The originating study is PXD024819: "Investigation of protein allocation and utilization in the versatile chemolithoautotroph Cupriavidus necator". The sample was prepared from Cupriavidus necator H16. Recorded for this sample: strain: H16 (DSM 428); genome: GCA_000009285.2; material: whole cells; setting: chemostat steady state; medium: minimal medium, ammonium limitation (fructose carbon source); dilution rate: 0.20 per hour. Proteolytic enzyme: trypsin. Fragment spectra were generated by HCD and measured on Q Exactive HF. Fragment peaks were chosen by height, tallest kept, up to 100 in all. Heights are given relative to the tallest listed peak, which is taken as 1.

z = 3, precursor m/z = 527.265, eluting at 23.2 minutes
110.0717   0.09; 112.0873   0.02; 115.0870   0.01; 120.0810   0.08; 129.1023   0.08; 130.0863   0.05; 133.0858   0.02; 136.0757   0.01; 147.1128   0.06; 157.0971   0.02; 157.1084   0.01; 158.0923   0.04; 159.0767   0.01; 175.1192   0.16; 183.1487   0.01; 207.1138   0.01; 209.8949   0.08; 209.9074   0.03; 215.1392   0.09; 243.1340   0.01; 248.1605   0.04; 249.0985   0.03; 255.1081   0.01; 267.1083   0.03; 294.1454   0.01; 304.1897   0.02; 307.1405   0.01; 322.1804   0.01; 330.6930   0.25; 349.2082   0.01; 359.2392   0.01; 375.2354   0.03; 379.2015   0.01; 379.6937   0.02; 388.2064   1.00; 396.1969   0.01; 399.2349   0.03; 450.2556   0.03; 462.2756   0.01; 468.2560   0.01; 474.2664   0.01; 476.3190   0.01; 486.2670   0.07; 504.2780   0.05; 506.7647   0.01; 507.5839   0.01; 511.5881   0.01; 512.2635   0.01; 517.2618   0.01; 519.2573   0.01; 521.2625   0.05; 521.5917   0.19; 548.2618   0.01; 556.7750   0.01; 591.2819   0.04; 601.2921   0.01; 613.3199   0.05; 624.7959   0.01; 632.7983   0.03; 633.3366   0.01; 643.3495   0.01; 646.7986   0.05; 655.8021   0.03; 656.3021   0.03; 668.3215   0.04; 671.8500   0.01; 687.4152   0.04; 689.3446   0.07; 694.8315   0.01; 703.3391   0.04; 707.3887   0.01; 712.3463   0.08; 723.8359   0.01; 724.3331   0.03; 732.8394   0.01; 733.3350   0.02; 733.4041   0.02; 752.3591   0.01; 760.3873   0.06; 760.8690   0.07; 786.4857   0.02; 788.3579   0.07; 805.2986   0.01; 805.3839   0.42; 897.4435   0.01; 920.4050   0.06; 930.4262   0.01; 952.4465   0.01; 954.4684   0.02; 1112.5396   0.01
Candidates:
1. RLESFGDDRESIR, 0.99
Share of listed intensity explained: 67%
Protein's organism: Cupriavidus necator
Observed mass: 1578.773 Da
Annotation:
y1: 175.12
y3: 375.24
y4: 504.28
y5++: 330.69
y6++: 388.21
y10++: 591.28
y11++: 655.80
y12++: 712.35
b3: 399.23
b4: 486.27
b5: 633.34
b7: 805.38
b8: 920.41
b11++: 646.80
b12++: 703.34
y1-H2O: 157.11
y1-NH3: 158.09
y5-NH3: 643.35
y5-NH3++: 322.18
y6-H2O++: 379.20
y6-NH3++: 379.69
y8-NH3: 930.43
b4-H2O: 468.26
b7-NH3: 788.36
b12-NH3++: 694.83
prec-H2O+++: 521.26
prec-NH3+++: 521.59
int LE-CO: 215.14
int LE: 243.13
R-NH3 immonium: 112.09
F immonium: 120.08
y11++ iso1: 656.30